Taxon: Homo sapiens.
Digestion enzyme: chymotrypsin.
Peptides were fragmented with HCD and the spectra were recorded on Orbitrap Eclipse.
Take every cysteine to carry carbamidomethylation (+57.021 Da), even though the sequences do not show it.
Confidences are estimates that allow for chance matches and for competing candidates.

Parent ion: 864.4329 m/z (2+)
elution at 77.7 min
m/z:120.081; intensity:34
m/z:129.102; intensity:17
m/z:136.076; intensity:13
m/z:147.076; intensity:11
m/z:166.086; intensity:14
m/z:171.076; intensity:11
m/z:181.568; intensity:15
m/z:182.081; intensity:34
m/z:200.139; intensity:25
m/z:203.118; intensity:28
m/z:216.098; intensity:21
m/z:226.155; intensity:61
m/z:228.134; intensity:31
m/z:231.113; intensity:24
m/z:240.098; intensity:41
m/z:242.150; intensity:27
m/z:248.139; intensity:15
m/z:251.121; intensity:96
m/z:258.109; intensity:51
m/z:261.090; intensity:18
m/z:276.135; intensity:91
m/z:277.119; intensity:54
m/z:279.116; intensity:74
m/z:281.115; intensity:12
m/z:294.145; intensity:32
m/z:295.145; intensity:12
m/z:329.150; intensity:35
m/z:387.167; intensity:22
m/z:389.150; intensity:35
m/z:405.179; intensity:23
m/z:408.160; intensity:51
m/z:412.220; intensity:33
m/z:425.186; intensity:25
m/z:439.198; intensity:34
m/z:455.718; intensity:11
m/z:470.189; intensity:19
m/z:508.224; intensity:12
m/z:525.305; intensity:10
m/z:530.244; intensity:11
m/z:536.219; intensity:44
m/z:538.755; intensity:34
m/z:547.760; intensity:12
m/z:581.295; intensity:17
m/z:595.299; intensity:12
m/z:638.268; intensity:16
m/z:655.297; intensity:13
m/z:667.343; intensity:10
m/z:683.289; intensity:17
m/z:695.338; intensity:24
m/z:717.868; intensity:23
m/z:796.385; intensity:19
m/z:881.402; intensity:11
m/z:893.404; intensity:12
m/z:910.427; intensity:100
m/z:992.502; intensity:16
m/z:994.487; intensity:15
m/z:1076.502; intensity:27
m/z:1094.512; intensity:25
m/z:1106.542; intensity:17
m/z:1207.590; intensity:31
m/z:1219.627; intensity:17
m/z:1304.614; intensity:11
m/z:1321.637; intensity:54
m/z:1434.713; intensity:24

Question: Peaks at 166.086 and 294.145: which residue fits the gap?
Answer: Spacing 128.059 -> glutamine (Q), residue mass 128.059.

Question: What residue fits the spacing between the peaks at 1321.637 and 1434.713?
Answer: Gap: 113.076 | Match: leucine or isoleucine (L/I) | Residue mass: 113.084

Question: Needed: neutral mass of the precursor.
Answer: The neutral mass is 1726.851 Da, from (m/z − 1.00728) × 2.

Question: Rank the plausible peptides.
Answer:
1. SGAPKPEENPSLNIQF (confidence 99%)

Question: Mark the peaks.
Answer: imm(F) at 120.081 | y1 at 166.086 | b3 at 216.098 | y2-H2O at 276.135 | y2-NH3 at 277.119 | y2 at 294.145 | int NPSL at 412.220 | b9++ at 455.718 | int PEEN at 470.189 | int PSLNI at 525.305 | b11-H2O++ at 538.755 | b11++ at 547.760 | int PKPEE at 581.295 | b12-H2O++ at 595.299 | b7 at 667.343 | int PKPEEN at 695.338 | b14++ at 717.868 | b8 at 796.385 | b9-NH3 at 893.404 | b9 at 910.427 | b11-H2O at 1076.502 | b11 at 1094.512 | b12 at 1207.590 | b13-NH3 at 1304.614 | b13 at 1321.637 | b14 at 1434.713